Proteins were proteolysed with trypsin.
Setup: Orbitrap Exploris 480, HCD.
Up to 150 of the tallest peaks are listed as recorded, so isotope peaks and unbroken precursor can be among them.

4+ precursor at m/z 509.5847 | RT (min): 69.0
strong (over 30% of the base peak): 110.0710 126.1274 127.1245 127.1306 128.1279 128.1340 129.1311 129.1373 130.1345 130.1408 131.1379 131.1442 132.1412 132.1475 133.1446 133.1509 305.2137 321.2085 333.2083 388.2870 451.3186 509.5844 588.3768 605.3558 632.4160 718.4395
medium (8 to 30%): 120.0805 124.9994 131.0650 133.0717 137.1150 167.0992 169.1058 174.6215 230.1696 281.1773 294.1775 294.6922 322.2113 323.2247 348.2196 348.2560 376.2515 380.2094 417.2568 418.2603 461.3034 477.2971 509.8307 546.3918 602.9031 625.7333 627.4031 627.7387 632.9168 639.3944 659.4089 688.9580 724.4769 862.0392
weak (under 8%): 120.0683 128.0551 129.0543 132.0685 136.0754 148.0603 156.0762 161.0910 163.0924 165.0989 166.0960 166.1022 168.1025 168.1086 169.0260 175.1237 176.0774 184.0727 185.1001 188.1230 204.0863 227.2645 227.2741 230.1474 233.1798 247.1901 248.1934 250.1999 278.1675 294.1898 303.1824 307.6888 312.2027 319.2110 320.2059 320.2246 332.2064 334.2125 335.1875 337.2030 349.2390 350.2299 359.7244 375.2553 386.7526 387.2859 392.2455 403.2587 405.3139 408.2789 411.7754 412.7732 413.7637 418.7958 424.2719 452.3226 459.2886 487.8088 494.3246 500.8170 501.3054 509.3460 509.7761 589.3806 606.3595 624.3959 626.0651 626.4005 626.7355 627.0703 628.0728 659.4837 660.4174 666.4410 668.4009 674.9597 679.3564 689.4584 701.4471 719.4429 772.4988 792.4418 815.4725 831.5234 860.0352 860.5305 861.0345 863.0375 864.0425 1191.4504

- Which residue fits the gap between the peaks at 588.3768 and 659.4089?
  Gap of 71.0321 observed, consistent with residue mass 71.0371 for alanine (A).

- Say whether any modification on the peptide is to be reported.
  Yes, namely a TMTpro tag on the N-terminus, a TMTpro tag on K6 and a TMTpro tag on K10.

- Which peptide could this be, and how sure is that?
  (+304.21)-ATQLLK(+304.21)LAHK(+304.21), almost certain

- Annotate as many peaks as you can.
  - reporter ion, 128.1340
- reporter ion, 127.1245
- reporter ion, 130.1408
- b6++, 632.4160
- reporter ion, 127.1306
- reporter ion, 133.1509
- reporter ion, 131.1379
- reporter ion, 132.1412
- reporter ion, 130.1345
- reporter ion, 129.1311
- reporter ion, 133.1446
- reporter ion, 131.1442
- reporter ion, 129.1373
- reporter ion, 128.1279
- reporter ion, 126.1274
- reporter ion, 132.1475
- y2+, 588.3768
- b3+, 605.3558
- y1+, 451.3186
- precursor++++, 509.5844
- b4+, 718.4395
- imm H, 110.0710
- cleaved tag, 305.2137
- y2++, 294.6922
- precursor++++ iso1, 509.8307
- b8++, 724.4769
- a1+, 348.2560
- y3+, 659.4089
- b7++, 688.9580
- b1+, 376.2515
- b6++ iso1, 632.9168
- y5++, 602.9031
- b2+, 477.2971
- b3+ iso1, 606.3595
- y4+, 772.4988
- y2+ iso1, 589.3806
- b5+, 831.5234
- b2-H2O+, 459.2886
- y1+ iso1, 452.3226
- b7++ iso1, 689.4584
- y4++, 386.7526
- b4+ iso1, 719.4429
- y3+ iso1, 660.4174

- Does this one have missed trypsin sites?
  missed=1; after K6.

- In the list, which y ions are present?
  y1, y2, y3, y4 and y5.

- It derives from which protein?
  Large ribosomal subunit protein eL8 (RPL7A, P62424), residues 92 to 101.

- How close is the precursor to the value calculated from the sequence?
  Error -1.9 ppm vs. calculated m/z 509.5857.